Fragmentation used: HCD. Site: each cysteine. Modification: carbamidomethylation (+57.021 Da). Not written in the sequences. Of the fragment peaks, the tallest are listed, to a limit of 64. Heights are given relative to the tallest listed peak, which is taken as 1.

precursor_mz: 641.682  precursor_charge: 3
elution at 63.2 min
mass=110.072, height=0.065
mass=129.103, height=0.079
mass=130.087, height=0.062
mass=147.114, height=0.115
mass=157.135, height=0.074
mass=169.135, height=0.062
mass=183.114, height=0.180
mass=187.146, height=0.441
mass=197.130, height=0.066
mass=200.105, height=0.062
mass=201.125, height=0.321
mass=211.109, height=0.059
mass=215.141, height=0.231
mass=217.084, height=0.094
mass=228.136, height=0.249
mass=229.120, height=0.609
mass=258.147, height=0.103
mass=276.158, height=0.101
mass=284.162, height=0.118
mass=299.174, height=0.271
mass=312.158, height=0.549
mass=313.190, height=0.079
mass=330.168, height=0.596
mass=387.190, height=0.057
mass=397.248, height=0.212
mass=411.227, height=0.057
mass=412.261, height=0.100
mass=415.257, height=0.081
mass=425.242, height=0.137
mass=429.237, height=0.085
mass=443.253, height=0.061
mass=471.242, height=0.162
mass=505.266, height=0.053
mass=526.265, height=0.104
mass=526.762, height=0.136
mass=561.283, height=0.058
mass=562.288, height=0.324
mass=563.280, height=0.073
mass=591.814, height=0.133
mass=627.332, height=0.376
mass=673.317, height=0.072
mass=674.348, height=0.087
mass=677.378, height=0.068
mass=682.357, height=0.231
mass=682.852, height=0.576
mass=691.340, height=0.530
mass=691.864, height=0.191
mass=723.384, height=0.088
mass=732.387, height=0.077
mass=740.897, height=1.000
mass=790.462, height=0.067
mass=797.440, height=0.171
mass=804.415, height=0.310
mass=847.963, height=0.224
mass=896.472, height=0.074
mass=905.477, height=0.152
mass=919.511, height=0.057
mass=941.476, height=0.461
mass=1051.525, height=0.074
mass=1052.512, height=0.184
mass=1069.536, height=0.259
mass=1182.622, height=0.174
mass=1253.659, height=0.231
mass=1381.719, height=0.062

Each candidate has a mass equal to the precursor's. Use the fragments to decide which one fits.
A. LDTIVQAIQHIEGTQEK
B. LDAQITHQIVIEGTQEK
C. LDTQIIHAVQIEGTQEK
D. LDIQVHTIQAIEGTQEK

Option A.

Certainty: 99%
Explained peaks: 110.072: H immonium, 129.103: y1-18, 130.087: y1-17, 147.114: y1, 187.146: internal-TI-28, 197.130: internal-TI-18, 200.105: internal-QA, 201.125: a2, 211.109: b2-18, 215.141: internal-TI, 217.084: internal-DT, 228.136: internal-VQ, 229.120: b2, 258.147: y2-18, 276.158: y2, 299.174: internal-VQA, 312.158: b3-18, 313.190: internal-QAI, 330.168: b3, 387.190: y3-17, 412.261: internal-IVQA, 415.257: a4, 425.242: b4-18, 429.237: internal-DTIV, 443.253: b4, 471.242: y8^2, 505.266: y4, 526.265: y9-18^2, 526.762: y9-17^2, 562.288: y5, 591.814: y10^2, 627.332: y11^2, 673.317: y6-18, 682.357: y12-18^2, 682.852: y12-17^2, 732.387: y13-17^2, 740.897: y13^2, 797.440: y14^2, 804.415: y7, 847.963: y15^2, 896.472: y16-18^2, 905.477: y16^2, 941.476: y8, 1051.525: y9-18, 1052.512: y9-17, 1069.536: y9, 1182.622: y10, 1253.659: y11, 1381.719: y12